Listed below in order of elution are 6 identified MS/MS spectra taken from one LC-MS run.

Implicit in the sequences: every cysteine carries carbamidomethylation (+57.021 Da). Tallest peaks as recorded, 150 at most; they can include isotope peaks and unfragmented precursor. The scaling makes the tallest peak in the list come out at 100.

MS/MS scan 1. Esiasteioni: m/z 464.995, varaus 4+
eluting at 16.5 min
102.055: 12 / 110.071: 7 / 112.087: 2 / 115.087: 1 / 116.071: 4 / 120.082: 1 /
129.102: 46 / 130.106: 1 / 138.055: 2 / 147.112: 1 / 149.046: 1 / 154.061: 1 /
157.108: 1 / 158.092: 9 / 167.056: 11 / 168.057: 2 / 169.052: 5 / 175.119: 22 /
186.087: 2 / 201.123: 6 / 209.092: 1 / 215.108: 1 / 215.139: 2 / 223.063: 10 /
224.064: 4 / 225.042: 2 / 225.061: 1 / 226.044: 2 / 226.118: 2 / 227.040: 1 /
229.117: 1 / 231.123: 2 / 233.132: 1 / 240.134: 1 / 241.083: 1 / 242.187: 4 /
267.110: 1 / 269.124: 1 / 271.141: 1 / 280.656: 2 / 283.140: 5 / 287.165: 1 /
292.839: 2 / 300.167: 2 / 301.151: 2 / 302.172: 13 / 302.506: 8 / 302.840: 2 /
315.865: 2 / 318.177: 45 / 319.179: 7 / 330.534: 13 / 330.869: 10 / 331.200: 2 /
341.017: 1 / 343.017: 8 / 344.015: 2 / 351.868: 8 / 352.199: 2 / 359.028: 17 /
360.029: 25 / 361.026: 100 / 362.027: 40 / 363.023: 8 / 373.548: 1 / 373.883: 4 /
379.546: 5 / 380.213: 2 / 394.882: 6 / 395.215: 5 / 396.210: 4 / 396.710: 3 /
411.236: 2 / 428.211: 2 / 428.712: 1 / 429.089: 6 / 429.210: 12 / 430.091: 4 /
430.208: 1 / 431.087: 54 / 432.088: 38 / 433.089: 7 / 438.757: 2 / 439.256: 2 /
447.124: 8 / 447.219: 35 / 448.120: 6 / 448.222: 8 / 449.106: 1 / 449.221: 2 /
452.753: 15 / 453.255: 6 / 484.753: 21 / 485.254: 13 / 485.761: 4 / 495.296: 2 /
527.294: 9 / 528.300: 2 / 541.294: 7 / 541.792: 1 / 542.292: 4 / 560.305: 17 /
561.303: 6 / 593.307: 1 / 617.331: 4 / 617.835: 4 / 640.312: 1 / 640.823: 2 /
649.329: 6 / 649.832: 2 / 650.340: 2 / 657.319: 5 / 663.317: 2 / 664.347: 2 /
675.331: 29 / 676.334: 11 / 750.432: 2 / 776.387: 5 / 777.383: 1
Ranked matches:
  LKNKHEAM[+15.9949]ITDLEE[+14.0157]R: very likely, 90%
Fragment annotation:
| m/z | ion |
|---|---|
| 102.055 | E immonium |
| 110.071 | H immonium |
| 112.087 | R-NH3 immonium |
| 157.108 | y1-H2O |
| 158.092 | y1-NH3 |
| 175.119 | y1 |
| 215.108 | y3-H2O++ |
| 242.187 | b2 |
| 280.656 | y4++ |
| 300.167 | y2-H2O |
| 301.151 | y2-NH3 |
| 318.177 | y2 |
| 319.179 | y2 M+1 |
| 394.882 | b10+++ |
| 395.215 | b10+++ M+1 |
| 411.236 | b7++ |
| 429.210 | y3-H2O |
| 447.219 | y3 |
| 448.222 | y3 M+1 |
| 449.221 | y3 M+2 |
| 484.753 | b8++ |
| 485.254 | b8++ M+1 |
| 485.761 | b8++ M+2 |
| 541.294 | b9++ |
| 541.792 | b9++ M+1 |
| 542.292 | y4-H2O |
| 560.305 | y4 |
| 640.823 | b11-NH3++ |
| 649.329 | b11++ |
| 649.832 | b11++ M+1 |
| 657.319 | y5-H2O |
| 675.331 | y5 |
| 676.334 | y5 M+1 |
| 750.432 | b6 |
| 776.387 | y6 |
| 777.383 | y6 M+1 |

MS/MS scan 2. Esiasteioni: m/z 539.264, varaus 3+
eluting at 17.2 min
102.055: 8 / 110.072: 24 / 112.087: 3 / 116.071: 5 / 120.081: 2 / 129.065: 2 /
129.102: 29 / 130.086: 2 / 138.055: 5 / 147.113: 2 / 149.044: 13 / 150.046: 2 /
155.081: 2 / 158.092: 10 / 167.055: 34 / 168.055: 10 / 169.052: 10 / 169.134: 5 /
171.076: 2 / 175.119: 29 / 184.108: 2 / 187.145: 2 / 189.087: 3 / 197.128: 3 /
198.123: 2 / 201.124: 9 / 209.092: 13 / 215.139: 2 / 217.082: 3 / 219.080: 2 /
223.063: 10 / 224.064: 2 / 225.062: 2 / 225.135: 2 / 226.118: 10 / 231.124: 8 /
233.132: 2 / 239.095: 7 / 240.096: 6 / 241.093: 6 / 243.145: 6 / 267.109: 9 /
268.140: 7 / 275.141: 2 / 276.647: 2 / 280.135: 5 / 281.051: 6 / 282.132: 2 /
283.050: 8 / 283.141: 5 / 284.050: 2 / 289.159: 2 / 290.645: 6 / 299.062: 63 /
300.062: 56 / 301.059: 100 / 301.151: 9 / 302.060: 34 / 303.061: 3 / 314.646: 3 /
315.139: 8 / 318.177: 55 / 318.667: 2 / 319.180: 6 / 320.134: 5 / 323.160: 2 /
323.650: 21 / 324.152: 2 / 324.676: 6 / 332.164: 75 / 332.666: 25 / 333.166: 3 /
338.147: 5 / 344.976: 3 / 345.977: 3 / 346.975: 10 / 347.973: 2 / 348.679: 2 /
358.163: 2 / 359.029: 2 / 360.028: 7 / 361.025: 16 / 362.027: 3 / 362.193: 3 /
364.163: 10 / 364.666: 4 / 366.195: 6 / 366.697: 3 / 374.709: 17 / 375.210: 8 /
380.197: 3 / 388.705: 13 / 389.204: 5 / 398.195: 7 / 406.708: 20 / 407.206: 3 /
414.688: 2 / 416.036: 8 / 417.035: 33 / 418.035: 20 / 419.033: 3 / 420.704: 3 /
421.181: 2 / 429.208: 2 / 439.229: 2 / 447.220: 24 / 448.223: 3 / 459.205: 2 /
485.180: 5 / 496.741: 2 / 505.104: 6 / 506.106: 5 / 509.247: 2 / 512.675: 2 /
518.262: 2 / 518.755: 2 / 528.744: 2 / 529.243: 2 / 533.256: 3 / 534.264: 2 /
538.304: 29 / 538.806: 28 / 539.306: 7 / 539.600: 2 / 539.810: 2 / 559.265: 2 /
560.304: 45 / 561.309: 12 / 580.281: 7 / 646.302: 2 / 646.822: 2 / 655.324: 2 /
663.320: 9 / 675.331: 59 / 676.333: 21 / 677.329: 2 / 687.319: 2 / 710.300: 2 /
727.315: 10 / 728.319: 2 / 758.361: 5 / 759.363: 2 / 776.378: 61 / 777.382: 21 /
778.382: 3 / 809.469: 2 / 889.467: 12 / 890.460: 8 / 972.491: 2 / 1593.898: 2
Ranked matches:
  NKHEAM[+15.9949]ITDLEE[+14.0157]R: very likely, 90%
Fragment annotation:
| m/z | ion |
|---|---|
| 102.055 | E immonium |
| 110.072 | H immonium |
| 112.087 | R-NH3 immonium |
| 158.092 | y1-NH3 |
| 175.119 | y1 |
| 225.135 | b2-H2O |
| 226.118 | b2-NH3 |
| 243.145 | b2 |
| 282.132 | b5-NH3++ |
| 290.645 | b5++ |
| 301.151 | y2-NH3 |
| 318.177 | y2 |
| 319.180 | y2 M+1 |
| 320.134 | internal-HEA-H2O |
| 332.164 | internal-AM[+15.9949]I |
| 333.166 | internal-AM[+15.9949]I M+1 |
| 338.147 | internal-HEA |
| 358.163 | internal-DLE |
| 362.193 | b3-H2O |
| 364.163 | b6++ |
| 364.666 | b6++ M+1 |
| 380.197 | b3 |
| 420.704 | b7++ |
| 429.208 | y3-H2O |
| 447.220 | y3 |
| 448.223 | y3 M+1 |
| 459.205 | internal-TDLE |
| 485.180 | internal-HEAM[+15.9949] |
| 509.247 | b4 |
| 518.755 | y8++ |
| 528.744 | b9++ |
| 529.243 | b9++ M+1 |
| 533.256 | p-H2O+++ |
| 560.304 | y4 |
| 561.309 | y4 M+1 |
| 580.281 | b5 |
| 655.324 | y11-CH4SO++ |
| 663.320 | b6-CH4SO |
| 675.331 | y5 |
| 676.333 | y5 M+1 |
| 687.319 | y11++ |
| 710.300 | b6-NH3 |
| 727.315 | b6 |
| 728.319 | b6 M+1 |
| 758.361 | y6-H2O |
| 759.363 | y6-H2O M+1 |
| 776.378 | y6 |
| 777.382 | y6 M+1 |
| 778.382 | y6 M+2 |
| 889.467 | y7 |

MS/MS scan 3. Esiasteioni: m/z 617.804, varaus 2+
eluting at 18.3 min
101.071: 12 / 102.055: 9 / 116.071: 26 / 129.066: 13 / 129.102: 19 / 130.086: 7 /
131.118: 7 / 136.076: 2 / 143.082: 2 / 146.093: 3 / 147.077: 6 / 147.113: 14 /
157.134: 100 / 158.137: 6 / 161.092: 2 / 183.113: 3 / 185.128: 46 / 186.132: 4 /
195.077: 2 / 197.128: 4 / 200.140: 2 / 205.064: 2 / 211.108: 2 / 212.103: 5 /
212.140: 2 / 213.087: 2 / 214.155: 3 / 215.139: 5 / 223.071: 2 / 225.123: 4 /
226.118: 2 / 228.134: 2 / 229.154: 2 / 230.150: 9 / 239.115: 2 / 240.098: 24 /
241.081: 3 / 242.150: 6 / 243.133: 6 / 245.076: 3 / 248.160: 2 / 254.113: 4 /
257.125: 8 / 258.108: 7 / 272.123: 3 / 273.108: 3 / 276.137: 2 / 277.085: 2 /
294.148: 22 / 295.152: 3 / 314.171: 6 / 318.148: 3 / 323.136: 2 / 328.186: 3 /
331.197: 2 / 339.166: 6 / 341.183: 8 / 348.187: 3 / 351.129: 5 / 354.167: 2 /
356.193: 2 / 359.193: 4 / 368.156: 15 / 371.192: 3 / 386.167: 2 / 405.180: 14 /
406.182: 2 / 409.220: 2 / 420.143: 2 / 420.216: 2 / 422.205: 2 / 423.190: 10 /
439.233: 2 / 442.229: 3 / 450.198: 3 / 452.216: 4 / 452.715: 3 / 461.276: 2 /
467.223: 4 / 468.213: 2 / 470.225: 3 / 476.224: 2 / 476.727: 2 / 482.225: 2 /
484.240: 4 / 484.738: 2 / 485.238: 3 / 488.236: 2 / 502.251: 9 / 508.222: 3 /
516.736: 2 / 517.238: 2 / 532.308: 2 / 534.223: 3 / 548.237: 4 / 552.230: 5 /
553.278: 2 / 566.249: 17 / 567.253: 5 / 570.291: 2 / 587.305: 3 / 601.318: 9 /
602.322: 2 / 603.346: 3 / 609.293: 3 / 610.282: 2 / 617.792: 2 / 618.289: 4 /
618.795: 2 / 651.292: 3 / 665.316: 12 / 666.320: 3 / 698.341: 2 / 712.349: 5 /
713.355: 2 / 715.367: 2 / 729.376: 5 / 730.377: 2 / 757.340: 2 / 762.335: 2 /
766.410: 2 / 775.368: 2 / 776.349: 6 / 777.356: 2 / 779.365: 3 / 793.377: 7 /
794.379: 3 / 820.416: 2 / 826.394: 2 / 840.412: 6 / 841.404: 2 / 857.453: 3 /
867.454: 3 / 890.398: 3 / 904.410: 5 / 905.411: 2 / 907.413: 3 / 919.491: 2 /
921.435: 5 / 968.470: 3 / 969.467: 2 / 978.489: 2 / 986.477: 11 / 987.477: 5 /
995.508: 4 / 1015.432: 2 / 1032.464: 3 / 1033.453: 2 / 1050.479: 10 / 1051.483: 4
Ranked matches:
  ALEQQVE[+14.0157]EM[+15.9949]K: very likely, 90%
Fragment annotation:
| m/z | ion |
|---|---|
| 101.071 | Q immonium |
| 102.055 | E immonium |
| 129.102 | y1-H2O |
| 130.086 | y1-NH3 |
| 147.113 | y1 |
| 157.134 | a2 |
| 158.137 | a2 M+1 |
| 185.128 | b2 |
| 186.132 | b2 M+1 |
| 200.140 | internal-QV-CO |
| 215.139 | internal-LE-CO |
| 225.123 | internal-LE-H2O |
| 228.134 | internal-QV |
| 230.150 | y2-CH4SO |
| 240.098 | internal-EQ-H2O |
| 243.133 | internal-LE |
| 257.125 | internal-QQ |
| 258.108 | internal-EQ |
| 273.108 | internal-E[+14.0157]E |
| 276.137 | y2-H2O |
| 277.085 | internal-EM[+15.9949] |
| 294.148 | y2 |
| 295.152 | y2 M+1 |
| 314.171 | b3 |
| 356.193 | internal-QQV |
| 359.193 | y3-CH4SO |
| 368.156 | internal-EQQ-H2O |
| 371.192 | internal-LEQ |
| 386.167 | internal-EQQ |
| 405.180 | y3-H2O |
| 406.182 | y3-H2O M+1 |
| 420.143 | internal-E[+14.0157]EM[+15.9949] |
| 423.190 | y3 |
| 442.229 | b4 |
| 452.216 | y7-H2O++ |
| 452.715 | y7-H2O++ M+1 |
| 485.238 | internal-EQQV |
| 502.251 | y4-CH4SO |
| 516.736 | y8-H2O++ |
| 517.238 | y8-H2O++ M+1 |
| 548.237 | y4-H2O |
| 566.249 | y4 |
| 567.253 | y4 M+1 |
| 570.291 | b5 |
| 601.318 | y5-CH4SO |
| 602.322 | y5-CH4SO M+1 |
| 609.293 | p-NH3++ |
| 665.316 | y5 |
| 666.320 | y5 M+1 |
| 729.376 | y6-CH4SO |
| 730.377 | y6-CH4SO M+1 |
| 775.368 | y6-H2O |
| 776.349 | y6-NH3 |
| 777.356 | y6-NH3 M+1 |
| 793.377 | y6 |
| 794.379 | y6 M+1 |
| 904.410 | y7-NH3 |
| 905.411 | y7-NH3 M+1 |
| 921.435 | y7 |
| 986.477 | y8-CH4SO |
| 987.477 | y8-CH4SO M+1 |
| 1032.464 | y8-H2O |
| 1033.453 | y8-NH3 |
| 1050.479 | y8 |
| 1051.483 | y8 M+1 |

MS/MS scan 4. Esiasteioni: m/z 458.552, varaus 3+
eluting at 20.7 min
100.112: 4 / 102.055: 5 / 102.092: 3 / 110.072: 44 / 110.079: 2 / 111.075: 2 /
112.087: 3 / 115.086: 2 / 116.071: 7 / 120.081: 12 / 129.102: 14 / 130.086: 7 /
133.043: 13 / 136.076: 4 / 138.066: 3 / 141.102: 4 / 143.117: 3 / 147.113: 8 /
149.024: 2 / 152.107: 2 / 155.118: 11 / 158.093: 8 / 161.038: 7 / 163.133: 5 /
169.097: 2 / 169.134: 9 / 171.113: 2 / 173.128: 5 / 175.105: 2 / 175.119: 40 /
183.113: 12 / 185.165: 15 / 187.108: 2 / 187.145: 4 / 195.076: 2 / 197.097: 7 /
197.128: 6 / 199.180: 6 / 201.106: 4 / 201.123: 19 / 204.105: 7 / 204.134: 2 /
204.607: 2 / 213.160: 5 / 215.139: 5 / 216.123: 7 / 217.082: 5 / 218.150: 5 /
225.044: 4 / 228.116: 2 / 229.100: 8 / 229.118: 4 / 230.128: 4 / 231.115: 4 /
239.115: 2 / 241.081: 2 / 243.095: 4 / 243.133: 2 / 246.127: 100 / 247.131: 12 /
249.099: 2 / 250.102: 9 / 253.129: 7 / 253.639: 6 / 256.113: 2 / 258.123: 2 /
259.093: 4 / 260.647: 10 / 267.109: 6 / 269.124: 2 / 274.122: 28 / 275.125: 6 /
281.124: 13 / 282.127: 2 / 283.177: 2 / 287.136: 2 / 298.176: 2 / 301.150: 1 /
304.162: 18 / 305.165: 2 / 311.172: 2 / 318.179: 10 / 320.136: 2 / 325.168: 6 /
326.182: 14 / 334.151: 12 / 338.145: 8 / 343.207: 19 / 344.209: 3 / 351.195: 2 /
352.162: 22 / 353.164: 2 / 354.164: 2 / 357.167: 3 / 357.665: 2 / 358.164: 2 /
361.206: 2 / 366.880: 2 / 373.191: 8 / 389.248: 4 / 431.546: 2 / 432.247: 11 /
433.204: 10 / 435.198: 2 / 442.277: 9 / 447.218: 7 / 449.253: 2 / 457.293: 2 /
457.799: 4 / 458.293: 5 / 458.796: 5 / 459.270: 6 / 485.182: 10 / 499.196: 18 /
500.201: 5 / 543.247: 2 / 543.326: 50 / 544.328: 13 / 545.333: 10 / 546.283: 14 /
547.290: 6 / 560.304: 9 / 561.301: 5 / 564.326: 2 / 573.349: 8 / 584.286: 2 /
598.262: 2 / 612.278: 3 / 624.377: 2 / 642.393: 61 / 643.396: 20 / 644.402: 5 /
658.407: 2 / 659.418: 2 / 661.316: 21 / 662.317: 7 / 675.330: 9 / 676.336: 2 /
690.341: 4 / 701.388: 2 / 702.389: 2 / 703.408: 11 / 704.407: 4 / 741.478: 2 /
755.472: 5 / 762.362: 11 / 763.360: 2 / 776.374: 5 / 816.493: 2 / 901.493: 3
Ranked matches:
  HE[+14.0157]AM[+15.9949]ITDLEER: very likely, 90%
Fragment annotation:
| m/z | ion |
|---|---|
| 102.055 | E immonium |
| 110.072 | H immonium |
| 111.075 | H immonium M+1 |
| 112.087 | R-NH3 immonium |
| 158.093 | y1-NH3 |
| 175.119 | y1 |
| 250.102 | b4++ |
| 253.129 | a2 |
| 281.124 | b2 |
| 282.127 | b2 M+1 |
| 287.136 | y2-NH3 |
| 304.162 | y2 |
| 305.165 | y2 M+1 |
| 334.151 | b3-H2O |
| 352.162 | b3 |
| 353.164 | b3 M+1 |
| 357.167 | b6++ |
| 357.665 | b6++ M+1 |
| 358.164 | internal-DLE |
| 433.204 | y3 |
| 435.198 | b4-CH4SO |
| 499.196 | b4 |
| 500.201 | b4 M+1 |
| 546.283 | y4 |
| 547.290 | y4 M+1 |
| 584.286 | a5 |
| 612.278 | b5 |
| 661.316 | y5 |
| 662.317 | y5 M+1 |
| 762.362 | y6 |
| 763.360 | y6 M+1 |

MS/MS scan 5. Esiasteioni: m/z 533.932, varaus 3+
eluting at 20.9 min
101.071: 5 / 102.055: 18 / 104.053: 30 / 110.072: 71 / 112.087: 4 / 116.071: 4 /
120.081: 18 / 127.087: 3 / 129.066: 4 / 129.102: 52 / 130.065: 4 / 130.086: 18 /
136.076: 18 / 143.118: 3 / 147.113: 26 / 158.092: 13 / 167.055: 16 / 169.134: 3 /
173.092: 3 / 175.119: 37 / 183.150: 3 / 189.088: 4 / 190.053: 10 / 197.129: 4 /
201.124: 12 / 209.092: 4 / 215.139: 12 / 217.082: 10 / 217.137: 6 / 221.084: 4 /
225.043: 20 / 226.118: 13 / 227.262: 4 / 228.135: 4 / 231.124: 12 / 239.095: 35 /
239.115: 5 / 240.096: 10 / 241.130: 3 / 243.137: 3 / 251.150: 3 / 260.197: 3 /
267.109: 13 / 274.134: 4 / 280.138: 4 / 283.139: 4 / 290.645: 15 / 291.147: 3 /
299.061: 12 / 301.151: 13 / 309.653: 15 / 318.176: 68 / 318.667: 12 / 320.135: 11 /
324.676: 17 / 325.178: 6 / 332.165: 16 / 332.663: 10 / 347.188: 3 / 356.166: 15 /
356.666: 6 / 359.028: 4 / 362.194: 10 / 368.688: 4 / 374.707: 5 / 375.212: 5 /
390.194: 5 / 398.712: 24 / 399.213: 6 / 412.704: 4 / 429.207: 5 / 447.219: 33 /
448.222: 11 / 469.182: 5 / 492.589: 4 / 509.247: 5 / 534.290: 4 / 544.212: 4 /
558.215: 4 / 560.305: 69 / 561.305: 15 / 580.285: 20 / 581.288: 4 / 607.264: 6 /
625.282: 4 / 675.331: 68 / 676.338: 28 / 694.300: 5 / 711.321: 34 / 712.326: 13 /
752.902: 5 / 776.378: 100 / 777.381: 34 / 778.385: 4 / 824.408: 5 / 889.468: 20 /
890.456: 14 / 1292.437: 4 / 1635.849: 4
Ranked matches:
  NKHEAMITDLEE[+14.0157]R: very likely, 90%
Fragment annotation:
| m/z | ion |
|---|---|
| 102.055 | E immonium |
| 104.053 | M immonium |
| 110.072 | H immonium |
| 112.087 | R-NH3 immonium |
| 158.092 | y1-NH3 |
| 175.119 | y1 |
| 189.088 | internal-TD-CO |
| 197.129 | internal-IT-H2O |
| 215.139 | internal-IT |
| 217.082 | internal-TD |
| 226.118 | b2-NH3 |
| 239.115 | internal-HE-CO |
| 267.109 | internal-HE |
| 290.645 | b5++ |
| 291.147 | b5++ M+1 |
| 301.151 | y2-NH3 |
| 318.176 | y2 |
| 356.166 | b6++ |
| 356.666 | b6++ M+1 |
| 362.194 | b3-H2O |
| 412.704 | b7++ |
| 429.207 | y3-H2O |
| 447.219 | y3 |
| 448.222 | y3 M+1 |
| 509.247 | b4 |
| 560.305 | y4 |
| 561.305 | y4 M+1 |
| 580.285 | b5 |
| 581.288 | b5 M+1 |
| 675.331 | y5 |
| 676.338 | y5 M+1 |
| 694.300 | b6-NH3 |
| 711.321 | b6 |
| 712.326 | b6 M+1 |
| 776.378 | y6 |
| 777.381 | y6 M+1 |
| 778.385 | y6 M+2 |
| 824.408 | b7 |
| 889.468 | y7 |

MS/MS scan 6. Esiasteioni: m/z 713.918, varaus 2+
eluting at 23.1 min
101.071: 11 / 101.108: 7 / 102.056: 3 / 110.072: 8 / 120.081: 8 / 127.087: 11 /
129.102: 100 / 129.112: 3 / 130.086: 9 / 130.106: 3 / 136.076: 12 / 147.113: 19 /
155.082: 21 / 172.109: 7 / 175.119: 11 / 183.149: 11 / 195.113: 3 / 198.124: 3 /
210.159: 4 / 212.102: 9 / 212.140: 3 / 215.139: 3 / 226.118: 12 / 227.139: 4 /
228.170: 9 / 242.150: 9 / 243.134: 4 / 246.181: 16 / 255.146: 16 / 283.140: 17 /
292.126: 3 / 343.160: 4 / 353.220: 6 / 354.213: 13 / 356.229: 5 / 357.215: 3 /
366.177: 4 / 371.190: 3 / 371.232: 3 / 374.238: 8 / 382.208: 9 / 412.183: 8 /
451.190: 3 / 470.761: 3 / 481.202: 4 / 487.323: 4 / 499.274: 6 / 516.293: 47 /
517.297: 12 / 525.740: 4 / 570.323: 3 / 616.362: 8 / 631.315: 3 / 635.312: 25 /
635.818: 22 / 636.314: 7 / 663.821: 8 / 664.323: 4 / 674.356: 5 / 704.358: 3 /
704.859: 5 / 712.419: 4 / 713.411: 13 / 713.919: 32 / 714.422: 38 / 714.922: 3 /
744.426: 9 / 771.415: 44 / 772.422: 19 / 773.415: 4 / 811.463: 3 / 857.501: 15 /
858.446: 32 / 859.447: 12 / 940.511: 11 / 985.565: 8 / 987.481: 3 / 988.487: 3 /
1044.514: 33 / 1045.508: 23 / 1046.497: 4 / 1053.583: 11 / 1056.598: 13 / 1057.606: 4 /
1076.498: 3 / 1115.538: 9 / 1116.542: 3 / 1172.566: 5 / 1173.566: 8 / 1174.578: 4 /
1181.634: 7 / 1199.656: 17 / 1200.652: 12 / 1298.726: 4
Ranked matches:
  KVE[+14.0157]AQLQELQVK: very likely, 90%
Fragment annotation:
| m/z | ion |
|---|---|
| 101.071 | Q immonium |
| 101.108 | a1 |
| 102.056 | E immonium |
| 129.102 | y1-H2O |
| 130.086 | y1-NH3 |
| 130.106 | y1-H2O M+1 |
| 147.113 | y1 |
| 210.159 | b2-H2O |
| 228.170 | b2 |
| 246.181 | y2 |
| 343.160 | internal-E[+14.0157]AQ |
| 353.220 | b3-H2O |
| 356.229 | y3-H2O |
| 357.215 | y3-NH3 |
| 371.190 | internal-LQE |
| 371.232 | b3 |
| 374.238 | y3 |
| 470.761 | b8++ |
| 487.323 | y4 |
| 570.323 | b5 |
| 616.362 | y5 |
| 713.919 | p++ |
| 714.422 | p++ M+1 |
| 714.922 | p++ M+2 |
| 744.426 | y6 |
| 811.463 | b7 |
| 857.501 | y7 |
| 940.511 | b8 |
| 985.565 | y8 |
| 1053.583 | b9 |
| 1056.598 | y9 |
| 1057.606 | y9 M+1 |
| 1181.634 | b10 |
| 1199.656 | y10 |
| 1200.652 | y10 M+1 |
| 1298.726 | y11 |

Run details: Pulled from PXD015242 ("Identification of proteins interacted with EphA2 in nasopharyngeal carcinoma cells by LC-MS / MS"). Sampled organism(s): Homo sapiens. Recorded for this sample: strain: 5-8F nasopharyngeal carcinoma cell line; material: cell lysate; health: nasopharyngeal carcinoma; extract: anti-EphA2 co-immunoprecipitate, SDS-PAGE in-gel tryptic digest. The proteins were cleaved with trypsin. Instrument and fragmentation method: Q Exactive, HCD.